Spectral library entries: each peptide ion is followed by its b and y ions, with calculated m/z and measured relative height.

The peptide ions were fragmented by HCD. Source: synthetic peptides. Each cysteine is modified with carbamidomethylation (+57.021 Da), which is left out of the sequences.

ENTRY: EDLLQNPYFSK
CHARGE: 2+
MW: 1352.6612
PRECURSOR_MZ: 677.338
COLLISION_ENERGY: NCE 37
|m/z|int|Ion|
|-----|-----|-----|
|1224.626|2|y10|
|1109.599|12|y9|
|996.515|69|y8|
|883.431|85|y7|
|755.372|183|y6|
|713.346|5|b6|
|641.329|629|y5|
|544.277|111|y4|
|471.245|21|b4|
|381.213|457|y3|
|358.161|300|b3|
|321.168|18|y5^2+|
|245.077|999|b2|
|234.145|333|y2|
|147.113|117|y1|
END

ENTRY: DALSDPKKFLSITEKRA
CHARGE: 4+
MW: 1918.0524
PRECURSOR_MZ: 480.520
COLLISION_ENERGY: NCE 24
|m/z|int|Ion|
|-----|-----|-----|
|810.459|5|y14^2+|
|804.457|5|y7|
|766.943|5|y13^2+|
|717.425|4|y6|
|709.430|14|y12^2+|
|660.904|4|y11^2+|
|604.341|16|y5|
|602.016|32|y16^3+|
|596.856|21|y10^2+|
|578.337|999|y15^3+|
|540.642|480|y14^3+|
|532.809|11|y9^2+|
|511.631|26|y13^3+|
|503.294|7|y4|
|502.214|21|b5|
|473.289|545|y12^3+|
|459.274|8|y8^2+|
|402.732|10|y7^2+|
|398.240|8|y10^3+|
|387.187|8|b4|
|374.251|8|y3|
|355.541|3|y9^3+|
|302.674|8|y5^2+|
|300.155|58|b3|
|187.071|161|b2|
END

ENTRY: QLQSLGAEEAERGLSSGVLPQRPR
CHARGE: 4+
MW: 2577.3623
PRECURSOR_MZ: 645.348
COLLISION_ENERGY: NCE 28
|m/z|int|Ion|
|-----|-----|-----|
|817.442|42|y23^3+|
|779.747|391|y22^3+|
|737.061|508|y21^3+|
|708.050|172|y20^3+|
|670.356|999|y19^3+|
|653.384|21|y5|
|651.348|116|y18^3+|
|627.669|74|y17^3+|
|584.655|48|y16^3+|
|548.815|17|y10^2+|
|457.241|14|b4|
|370.208|31|b3|
|327.196|16|y5^2+|
|242.150|84|b2|
|175.119|10|y1|
END

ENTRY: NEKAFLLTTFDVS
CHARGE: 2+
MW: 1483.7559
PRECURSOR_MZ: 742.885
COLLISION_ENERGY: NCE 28
|m/z|int|Ion|
|-----|-----|-----|
|1280.652|761|b11|
|1241.678|25|y11|
|1165.625|86|b10|
|1018.557|225|b9|
|917.509|477|b8|
|895.477|30|y8|
|816.461|999|b7|
|782.393|57|y7|
|703.377|536|b6|
|690.364|48|b12^2+|
|669.309|77|y6|
|640.830|409|b11^2+|
|590.293|350|b5|
|583.316|43|b10^2+|
|568.261|68|y5|
|509.782|78|b9^2+|
|467.214|72|y4|
|459.258|114|b8^2+|
|443.225|203|b4|
|408.734|84|b7^2+|
|372.188|70|b3|
|320.145|57|y3|
|244.093|182|b2|
|205.118|368|y2|
|106.050|25|y1|
END

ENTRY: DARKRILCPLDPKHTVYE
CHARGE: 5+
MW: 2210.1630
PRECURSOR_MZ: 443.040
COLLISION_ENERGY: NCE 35
|m/z|int|Ion|
|-----|-----|-----|
|782.443|47|b13^2+|
|718.396|27|b12^2+|
|669.869|999|b11^2+|
|634.356|102|b16^3+|
|612.356|311|b10^2+|
|601.333|160|b15^3+|
|599.809|22|y10^2+|
|567.651|77|b14^3+|
|555.814|40|b9^2+|
|507.287|390|b8^2+|
|446.915|70|b11^3+|
|437.227|160|y7^2+|
|427.272|71|b7^2+|
|408.573|24|b10^3+|
|370.878|226|b9^3+|
|370.730|16|b6^2+|
|338.527|125|b8^3+|
|314.188|112|b5^2+|
|311.124|245|y2|
|148.060|715|y1|
END

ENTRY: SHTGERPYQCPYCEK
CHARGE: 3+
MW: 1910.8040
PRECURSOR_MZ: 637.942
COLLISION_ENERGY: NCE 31
|m/z|int|Ion|
|-----|-----|-----|
|928.427|42|b8|
|856.333|68|y6|
|844.364|999|y13^2+|
|793.840|442|y12^2+|
|738.820|58|b12^2+|
|696.302|113|y5|
|608.762|114|b10^2+|
|436.186|91|y3|
|326.146|78|b3|
|276.155|95|y2|
|225.098|710|b2|
|147.113|222|y1|
END

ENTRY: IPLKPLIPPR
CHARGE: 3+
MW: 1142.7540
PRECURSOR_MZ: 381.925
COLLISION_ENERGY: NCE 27
|m/z|int|Ion|
|-----|-----|-----|
|933.624|16|y8|
|820.540|74|y7|
|775.544|20|b7|
|692.445|999|y6|
|662.460|183|b6|
|595.393|38|y5|
|549.376|64|b5|
|515.842|373|y9^2+|
|482.309|87|y4|
|467.316|29|y8^2+|
|452.323|50|b4|
|410.774|204|y7^2+|
|388.276|7|b7^2+|
|369.224|867|y3|
|346.726|104|y6^2+|
|331.734|101|b6^2+|
|324.228|35|b3|
|275.192|24|b5^2+|
|272.172|81|y2|
|241.658|8|y4^2+|
|211.144|198|b2|
|185.116|146|y3^2+|
|175.119|104|y1|
END

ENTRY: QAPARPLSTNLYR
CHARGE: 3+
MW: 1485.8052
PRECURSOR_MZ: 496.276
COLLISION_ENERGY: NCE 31
|m/z|int|Ion|
|-----|-----|-----|
|963.526|32|y8|
|753.389|35|y6|
|679.881|48|y12^2+|
|666.357|64|y5|
|644.362|999|y11^2+|
|595.836|90|y10^2+|
|565.309|72|y4|
|560.317|34|y9^2+|
|482.267|12|y8^2+|
|451.266|45|y3|
|338.182|41|y2|
|297.156|11|b3|
|200.103|63|b2|
|175.119|68|y1|
END